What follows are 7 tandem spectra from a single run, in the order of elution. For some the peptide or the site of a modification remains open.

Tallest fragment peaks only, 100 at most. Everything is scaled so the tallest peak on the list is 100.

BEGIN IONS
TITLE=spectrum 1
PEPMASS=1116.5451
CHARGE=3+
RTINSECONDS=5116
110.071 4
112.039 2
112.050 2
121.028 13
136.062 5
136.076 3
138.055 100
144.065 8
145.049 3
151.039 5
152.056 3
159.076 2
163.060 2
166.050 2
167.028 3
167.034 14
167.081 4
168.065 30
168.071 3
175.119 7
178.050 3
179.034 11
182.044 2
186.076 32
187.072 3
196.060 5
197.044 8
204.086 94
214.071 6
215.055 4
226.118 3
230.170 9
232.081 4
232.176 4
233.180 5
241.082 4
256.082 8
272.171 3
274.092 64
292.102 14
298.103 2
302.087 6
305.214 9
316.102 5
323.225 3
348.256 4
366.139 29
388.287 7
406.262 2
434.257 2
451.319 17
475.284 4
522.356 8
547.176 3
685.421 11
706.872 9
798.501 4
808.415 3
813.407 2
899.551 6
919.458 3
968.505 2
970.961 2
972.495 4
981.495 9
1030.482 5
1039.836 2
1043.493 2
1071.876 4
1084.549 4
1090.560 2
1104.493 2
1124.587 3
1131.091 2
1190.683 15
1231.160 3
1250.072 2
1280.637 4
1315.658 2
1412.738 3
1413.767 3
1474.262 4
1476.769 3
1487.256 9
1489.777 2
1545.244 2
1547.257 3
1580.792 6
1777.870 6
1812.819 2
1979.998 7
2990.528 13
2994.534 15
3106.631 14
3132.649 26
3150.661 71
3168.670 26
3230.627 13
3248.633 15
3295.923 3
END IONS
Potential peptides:
* (+304.21)-TS(+79.97)SESIYSRPGSSIPGS(+79.97)PGHTIYAK(+304.21) (0.35)
* (+304.21)-TSSESIYSRPGSS(+79.97)IPGS(+79.97)PGHTIYAK(+304.21) (0.20)
* (+304.21)-TSSESIYSRPGS(+79.97)SIPGS(+79.97)PGHTIYAK(+304.21) (0.15)
* (+304.21)-TSS(+79.97)ESIYSRPGSSIPGS(+79.97)PGHTIYAK(+304.21) (0.15)
Positional isomers that this scan does not fully resolve.
Fragment matches (best match): {"110.071": "imm H", "136.076": "imm Y", "305.214": "cleaved tag", "406.262": "b1", "451.319": "y1", "475.284": "b2-H3PO4", "522.356": "y2", "685.421": "y3", "798.501": "y4", "813.407": "b13-H3PO4^2+", "899.551": "y5", "919.458": "y15-H2O^2+", "1030.482": "b17-H3PO4^2+", "1131.091": "y19-H3PO4^2+", "1190.683": "y8", "1231.160": "y21-H3PO4^2+", "1413.767": "y11-H3PO4"}

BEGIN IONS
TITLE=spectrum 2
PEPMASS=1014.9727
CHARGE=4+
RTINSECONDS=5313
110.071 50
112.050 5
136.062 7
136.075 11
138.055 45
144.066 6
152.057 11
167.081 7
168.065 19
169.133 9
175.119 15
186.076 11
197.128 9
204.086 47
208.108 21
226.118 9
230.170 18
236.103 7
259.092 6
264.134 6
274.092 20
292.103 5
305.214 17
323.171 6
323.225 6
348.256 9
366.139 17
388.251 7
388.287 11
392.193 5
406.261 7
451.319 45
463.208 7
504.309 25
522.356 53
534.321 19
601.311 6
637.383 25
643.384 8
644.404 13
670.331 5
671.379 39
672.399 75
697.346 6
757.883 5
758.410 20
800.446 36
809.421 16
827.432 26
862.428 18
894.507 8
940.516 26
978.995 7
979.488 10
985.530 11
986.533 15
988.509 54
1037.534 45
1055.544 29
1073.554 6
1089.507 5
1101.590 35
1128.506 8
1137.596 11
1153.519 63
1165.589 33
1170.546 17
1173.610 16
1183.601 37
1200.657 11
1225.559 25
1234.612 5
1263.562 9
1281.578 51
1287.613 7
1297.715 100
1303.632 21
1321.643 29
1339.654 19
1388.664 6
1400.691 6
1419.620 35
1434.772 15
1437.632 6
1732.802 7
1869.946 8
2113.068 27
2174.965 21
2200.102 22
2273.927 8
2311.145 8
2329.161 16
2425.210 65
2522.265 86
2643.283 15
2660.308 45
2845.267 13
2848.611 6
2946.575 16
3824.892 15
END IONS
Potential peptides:
* (+304.21)-TQHSS(+79.97)LDQSS(+79.97)PPQSGVSASYNHPVLGMYDAK(+304.21) (0.90)
* (+304.21)-TQHSS(+79.97)LDQS(+79.97)SPPQSGVSASYNHPVLGMYDAK(+304.21) (0.05)
Positional isomers that this scan does not fully resolve.
Fragment matches (best match): {"110.071": "imm H", "136.075": "imm Y", "169.133": "int PV-CO", "197.128": "int PV", "226.118": "int PQ", "305.214": "cleaved tag", "323.171": "int PPQ", "406.261": "b1", "451.319": "y1", "463.208": "b5^2+", "522.356": "y2", "534.321": "b2", "637.383": "y3", "643.384": "a3", "671.379": "b3", "758.410": "b4", "800.446": "y4", "827.432": "b5-H3PO4", "940.516": "b6-H3PO4", "978.995": "y15^2+", "988.509": "y6", "1055.544": "b7-H3PO4", "1101.590": "y7", "1153.519": "b7", "1183.601": "b8-H3PO4", "1200.657": "y8", "1263.562": "b8-H2O", "1281.578": "b8", "1297.715": "y9", "1339.654": "y23-H3PO4^2+", "1434.772": "y10", "1437.632": "b10-H3PO4", "1869.946": "y14", "2113.068": "y17", "2200.102": "y18", "2311.145": "y19-NH3", "2425.210": "y20", "2522.265": "y21"}

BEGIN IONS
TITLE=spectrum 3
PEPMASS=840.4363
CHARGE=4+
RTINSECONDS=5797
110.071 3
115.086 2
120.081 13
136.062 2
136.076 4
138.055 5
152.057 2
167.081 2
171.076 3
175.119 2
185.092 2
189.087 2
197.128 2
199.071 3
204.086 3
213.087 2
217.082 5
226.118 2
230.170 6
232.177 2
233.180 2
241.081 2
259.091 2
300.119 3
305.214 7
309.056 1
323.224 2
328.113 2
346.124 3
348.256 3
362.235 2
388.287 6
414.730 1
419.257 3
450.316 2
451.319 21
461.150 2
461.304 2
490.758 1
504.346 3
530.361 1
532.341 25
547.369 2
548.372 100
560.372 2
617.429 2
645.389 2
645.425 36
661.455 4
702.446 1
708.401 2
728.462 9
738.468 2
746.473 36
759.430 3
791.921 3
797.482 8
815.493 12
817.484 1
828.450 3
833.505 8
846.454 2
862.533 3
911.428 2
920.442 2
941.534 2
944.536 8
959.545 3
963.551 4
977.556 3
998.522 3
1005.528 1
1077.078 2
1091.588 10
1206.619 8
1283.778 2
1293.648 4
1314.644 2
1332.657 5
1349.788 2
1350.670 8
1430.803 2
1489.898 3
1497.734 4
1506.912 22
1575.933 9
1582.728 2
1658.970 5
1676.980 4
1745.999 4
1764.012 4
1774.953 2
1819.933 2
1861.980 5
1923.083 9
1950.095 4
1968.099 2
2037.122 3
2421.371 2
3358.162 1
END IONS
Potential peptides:
* (+304.21)-GGLLTSEEDSGFSTS(+79.97)PK(+304.21)DNSLPK(+304.21) (0.85)
* (+304.21)-GGLLTSEEDSGFST(+79.97)SPK(+304.21)DNSLPK(+304.21) (0.10)
Positional isomers that this scan does not fully resolve.
Fragment matches (best match): {"120.081": "imm F", "171.076": "int TS-H2O", "189.087": "int TS", "199.071": "int SE-H2O", "217.082": "int SE", "241.081": "int EE-H2O", "259.091": "int EE", "305.214": "cleaved tag", "328.113": "int SEE-H2O", "346.124": "int SEE", "362.235": "b1", "419.257": "b2", "451.319": "y1", "461.150": "int SEED", "504.346": "a3", "530.361": "y2-H2O", "532.341": "b3", "548.372": "y2", "617.429": "a4", "645.389": "int PK(+304.21)D", "645.425": "b4", "661.455": "y3", "728.462": "b5-H2O", "746.473": "b5", "759.430": "int PK(+304.21)DN", "815.493": "b6-H2O", "828.450": "y9-H2O^2+", "833.505": "b6", "862.533": "y5", "944.536": "b7-H2O", "959.545": "y6-H2O", "977.556": "y6", "1091.588": "b8", "1206.619": "b9", "1293.648": "b10", "1332.657": "b11-H2O", "1350.670": "b11", "1489.898": "y8-NH3", "1497.734": "b12", "1506.912": "y8", "1575.933": "y9-H3PO4", "1676.980": "y10-H3PO4", "1764.012": "y11-H3PO4", "1774.953": "y10", "1861.980": "y11", "1968.099": "y13-H3PO4"}

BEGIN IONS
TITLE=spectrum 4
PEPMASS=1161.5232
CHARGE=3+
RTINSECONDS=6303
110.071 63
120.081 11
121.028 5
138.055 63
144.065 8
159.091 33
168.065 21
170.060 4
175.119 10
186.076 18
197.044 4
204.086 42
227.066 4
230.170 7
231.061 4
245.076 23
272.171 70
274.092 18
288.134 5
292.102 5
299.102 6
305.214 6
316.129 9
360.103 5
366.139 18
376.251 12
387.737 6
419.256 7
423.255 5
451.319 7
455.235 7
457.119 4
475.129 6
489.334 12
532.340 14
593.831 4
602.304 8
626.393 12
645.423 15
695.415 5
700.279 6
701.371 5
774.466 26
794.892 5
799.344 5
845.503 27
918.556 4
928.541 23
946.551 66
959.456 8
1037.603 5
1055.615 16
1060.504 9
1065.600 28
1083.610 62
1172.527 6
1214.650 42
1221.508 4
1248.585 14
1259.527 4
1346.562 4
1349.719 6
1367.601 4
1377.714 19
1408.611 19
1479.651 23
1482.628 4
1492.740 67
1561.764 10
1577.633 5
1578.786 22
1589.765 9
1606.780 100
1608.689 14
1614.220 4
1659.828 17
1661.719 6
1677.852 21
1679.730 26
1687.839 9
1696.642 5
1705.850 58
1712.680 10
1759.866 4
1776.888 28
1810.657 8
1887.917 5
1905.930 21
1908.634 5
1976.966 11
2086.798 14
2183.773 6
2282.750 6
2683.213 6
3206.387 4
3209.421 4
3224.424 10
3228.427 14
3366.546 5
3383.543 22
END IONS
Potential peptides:
* (+304.21)-NIIEATHMYDNVAEAC(+57.02)STTEEVFNS(+79.97)PR (0.99)
Fragment matches: {"110.071": "imm H", "120.081": "imm F", "175.119": "y1", "272.171": "y2", "305.214": "cleaved tag", "419.256": "b1", "455.235": "y4-H3PO4", "532.340": "b2", "602.304": "y5-H3PO4", "645.423": "b3", "700.279": "y5", "701.371": "y6-H3PO4", "774.466": "b4", "794.892": "b11-H2O^2+", "799.344": "y6", "845.503": "b5", "918.556": "a6", "928.541": "b6-H2O", "946.551": "b6", "959.456": "y8-H3PO4", "1055.615": "a7", "1060.504": "y9-H3PO4", "1065.600": "b7-H2O", "1083.610": "b7", "1214.650": "b8", "1248.585": "y11-H3PO4", "1259.527": "y10", "1346.562": "y11", "1349.719": "a9", "1377.714": "b9", "1408.611": "y12-H3PO4", "1479.651": "y13-H3PO4", "1492.740": "b10", "1577.633": "y13", "1578.786": "a11", "1589.765": "b11-NH3", "1606.780": "b11", "1608.689": "y14-H3PO4", "1677.852": "a12", "1679.730": "y15-H3PO4", "1687.839": "b12-H2O", "1705.850": "b12", "1759.866": "b13-NH3", "1776.888": "b13", "1887.917": "b14-H2O", "1905.930": "b14", "1976.966": "b15"}

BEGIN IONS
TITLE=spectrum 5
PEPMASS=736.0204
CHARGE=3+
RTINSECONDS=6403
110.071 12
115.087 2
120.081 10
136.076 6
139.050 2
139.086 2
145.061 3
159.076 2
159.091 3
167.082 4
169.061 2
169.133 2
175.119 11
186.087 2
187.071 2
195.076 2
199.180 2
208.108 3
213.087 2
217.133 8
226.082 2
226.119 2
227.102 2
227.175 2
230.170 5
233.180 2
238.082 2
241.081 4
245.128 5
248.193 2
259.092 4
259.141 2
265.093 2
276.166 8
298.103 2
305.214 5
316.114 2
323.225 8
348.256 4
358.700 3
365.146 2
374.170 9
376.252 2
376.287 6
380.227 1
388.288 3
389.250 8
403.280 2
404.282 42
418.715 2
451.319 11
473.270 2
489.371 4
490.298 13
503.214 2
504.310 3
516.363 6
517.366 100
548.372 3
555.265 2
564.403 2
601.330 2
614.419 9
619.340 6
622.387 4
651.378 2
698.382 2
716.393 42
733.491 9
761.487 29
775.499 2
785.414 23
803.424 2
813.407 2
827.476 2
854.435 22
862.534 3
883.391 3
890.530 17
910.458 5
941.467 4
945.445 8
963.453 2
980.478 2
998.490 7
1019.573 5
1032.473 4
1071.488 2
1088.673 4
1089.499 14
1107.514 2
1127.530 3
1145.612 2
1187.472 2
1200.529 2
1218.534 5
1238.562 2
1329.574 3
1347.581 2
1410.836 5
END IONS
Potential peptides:
* (+304.21)-VLPFEEGSC(+57.02)S(+79.97)PETLTR (0.85)
* (+304.21)-VLPFEEGS(+79.97)C(+57.02)SPETLTR (0.15)
Positional isomers that this scan does not fully resolve.
Fragment matches (best match): {"120.081": "imm F", "145.061": "int GS", "159.076": "int EG-CO", "169.061": "int EG-H2O", "175.119": "y1", "187.071": "int EG", "217.133": "int PF-CO", "227.102": "int PE", "241.081": "int EE-H2O", "245.128": "int PF", "259.092": "int EE", "259.141": "y2-NH3", "276.166": "y2", "298.103": "int EEG-H2O", "305.214": "cleaved tag", "316.114": "int EEG", "358.700": "y6^2+", "374.170": "int PFE", "376.287": "a1", "389.250": "y3", "404.282": "b1", "473.270": "y4-NH3", "489.371": "a2", "490.298": "y4", "503.214": "int PFEE", "517.366": "b2", "601.330": "y5-H2O", "614.419": "b3", "619.340": "y5", "698.382": "y6-H2O", "716.393": "y6", "733.491": "a4", "761.487": "b4", "785.414": "y7-H3PO4", "862.534": "a5", "883.391": "y7", "890.530": "b5", "945.445": "y8-H3PO4", "1019.573": "b6", "1032.473": "y9-H3PO4", "1089.499": "y10-H3PO4", "1145.612": "b8-H2O", "1187.472": "y10", "1218.534": "y11-H3PO4", "1347.581": "y12-H3PO4"}

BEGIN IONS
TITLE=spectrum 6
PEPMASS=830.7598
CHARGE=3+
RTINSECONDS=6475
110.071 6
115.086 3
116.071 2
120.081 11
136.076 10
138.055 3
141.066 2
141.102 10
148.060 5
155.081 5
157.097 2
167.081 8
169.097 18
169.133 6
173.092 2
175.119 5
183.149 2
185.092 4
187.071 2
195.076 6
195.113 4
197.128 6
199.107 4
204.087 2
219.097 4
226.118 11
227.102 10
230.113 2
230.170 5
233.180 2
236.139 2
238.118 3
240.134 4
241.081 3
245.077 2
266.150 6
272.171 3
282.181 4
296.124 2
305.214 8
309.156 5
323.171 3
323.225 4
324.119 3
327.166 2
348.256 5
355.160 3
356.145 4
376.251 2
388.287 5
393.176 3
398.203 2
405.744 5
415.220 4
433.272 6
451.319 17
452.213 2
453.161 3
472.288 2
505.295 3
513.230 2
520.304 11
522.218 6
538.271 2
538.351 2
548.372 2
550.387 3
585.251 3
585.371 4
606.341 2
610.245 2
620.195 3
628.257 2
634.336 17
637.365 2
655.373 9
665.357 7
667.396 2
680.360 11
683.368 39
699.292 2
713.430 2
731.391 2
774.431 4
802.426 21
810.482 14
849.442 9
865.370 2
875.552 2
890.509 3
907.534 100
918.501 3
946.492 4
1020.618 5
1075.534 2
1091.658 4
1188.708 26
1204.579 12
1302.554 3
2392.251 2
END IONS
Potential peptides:
* (+304.21)-QSYPS(+79.97)PEEPALPPQLSLPR (0.99)
Fragment matches: {"136.076": "imm Y", "141.102": "int PA-CO", "169.097": "int PA", "175.119": "y1", "195.113": "int PP", "199.107": "int PE-CO", "226.118": "int PQ", "227.102": "int PE", "272.171": "y2", "282.181": "int PAL", "305.214": "cleaved tag", "323.171": "int PPQ", "356.145": "int PEE", "405.744": "y7^2+", "433.272": "b1", "472.288": "y4", "520.304": "b2", "585.371": "y5", "620.195": "int PS(+79.97)PEE", "655.373": "a3", "665.357": "b3-H2O", "683.368": "b3", "713.430": "y6", "810.482": "y7", "849.442": "b5-H3PO4", "890.509": "y8-NH3", "907.534": "y8", "946.492": "b6-H3PO4", "1020.618": "y9", "1075.534": "b7-H3PO4", "1091.658": "y10", "1188.708": "y11", "1204.579": "b8-H3PO4", "1302.554": "b8"}

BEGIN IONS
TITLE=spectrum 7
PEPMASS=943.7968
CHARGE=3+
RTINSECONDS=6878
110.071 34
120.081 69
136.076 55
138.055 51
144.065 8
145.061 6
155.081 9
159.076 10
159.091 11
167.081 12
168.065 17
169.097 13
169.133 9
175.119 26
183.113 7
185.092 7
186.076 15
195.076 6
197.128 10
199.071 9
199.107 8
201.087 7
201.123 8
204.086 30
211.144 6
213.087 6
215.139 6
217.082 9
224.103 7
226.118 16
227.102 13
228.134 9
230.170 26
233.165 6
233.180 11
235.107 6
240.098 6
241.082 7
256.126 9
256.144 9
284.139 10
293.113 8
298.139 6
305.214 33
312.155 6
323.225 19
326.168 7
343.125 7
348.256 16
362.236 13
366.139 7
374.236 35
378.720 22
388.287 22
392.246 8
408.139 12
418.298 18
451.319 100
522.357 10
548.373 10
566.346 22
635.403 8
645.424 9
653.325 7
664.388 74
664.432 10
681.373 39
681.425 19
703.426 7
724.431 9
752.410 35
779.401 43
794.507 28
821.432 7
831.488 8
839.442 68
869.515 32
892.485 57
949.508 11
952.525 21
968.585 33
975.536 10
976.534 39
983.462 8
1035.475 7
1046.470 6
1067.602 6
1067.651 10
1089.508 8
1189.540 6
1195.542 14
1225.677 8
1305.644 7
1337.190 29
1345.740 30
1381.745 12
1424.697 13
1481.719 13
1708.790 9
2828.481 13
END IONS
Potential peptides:
* (+304.21)-S(+79.97)PPLIGSESAYEDFLSADDK(+304.21) (0.99)
Fragment matches: {"120.081": "imm F", "136.076": "imm Y", "305.214": "cleaved tag", "408.139": "int YED", "451.319": "y1", "566.346": "y2", "681.373": "y3", "681.425": "b4-H3PO4", "752.410": "y4", "779.401": "b4", "794.507": "b5-H3PO4", "821.432": "y5-H2O", "839.442": "y5", "892.485": "b5", "949.508": "b6", "952.525": "y6", "1067.602": "b8-H3PO4", "1225.677": "b10-H3PO4", "1305.644": "b10-H2O"}

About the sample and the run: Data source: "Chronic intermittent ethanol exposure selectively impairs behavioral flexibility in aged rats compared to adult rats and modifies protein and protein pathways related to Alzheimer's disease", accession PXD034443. The sample was sourced from Rattus norvegicus. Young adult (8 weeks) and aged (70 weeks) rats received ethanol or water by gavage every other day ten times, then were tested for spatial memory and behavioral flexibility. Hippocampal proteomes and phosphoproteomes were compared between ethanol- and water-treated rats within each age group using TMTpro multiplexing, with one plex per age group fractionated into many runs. Sample conditions: material: hippocampus; time: aged (70 weeks old at start); extract: phosphopeptide enrichment; tmt mix: ethanol gavage and water gavage rats; fraction: 11. The protease here was trypsin. What were the spectra measured on? Q Exactive HF.